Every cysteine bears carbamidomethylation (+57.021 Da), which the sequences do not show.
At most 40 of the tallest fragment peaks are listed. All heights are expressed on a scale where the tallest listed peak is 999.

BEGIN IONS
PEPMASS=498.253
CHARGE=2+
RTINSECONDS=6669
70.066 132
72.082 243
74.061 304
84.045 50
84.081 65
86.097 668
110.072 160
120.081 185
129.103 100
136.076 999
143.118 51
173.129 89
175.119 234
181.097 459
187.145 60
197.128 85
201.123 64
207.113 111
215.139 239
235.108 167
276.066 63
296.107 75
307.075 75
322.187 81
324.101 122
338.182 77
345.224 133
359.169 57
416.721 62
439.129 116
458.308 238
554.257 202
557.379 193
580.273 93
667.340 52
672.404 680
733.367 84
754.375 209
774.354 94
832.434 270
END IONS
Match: YCDVLAVR
Probability correct: 99%
Modified residues: only the fixed ones | Share of listed intensity explained: 55% | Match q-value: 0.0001 | Observed mass: 994.491 Da | Order not fixed by the main ion series: A6-V7
Fragment ions: 175.12: y(1); 345.22: y(3); 458.31: y(4); 557.38: y(5); 672.40: y(6); 832.43: y(7); 416.72: y(7)^2+; 324.10: b(2); 439.13: b(3); 296.11: a(2); 276.07: int. CD; 72.08: Imm-V; 86.10: Imm-L/I; 136.08: Imm-Y

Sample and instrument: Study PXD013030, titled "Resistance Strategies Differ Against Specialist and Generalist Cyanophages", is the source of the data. Experimental condition: organism: Synechococcus; treatment: cyanophage infection. The protease here was trypsin. Setup: Q Exactive, HCD.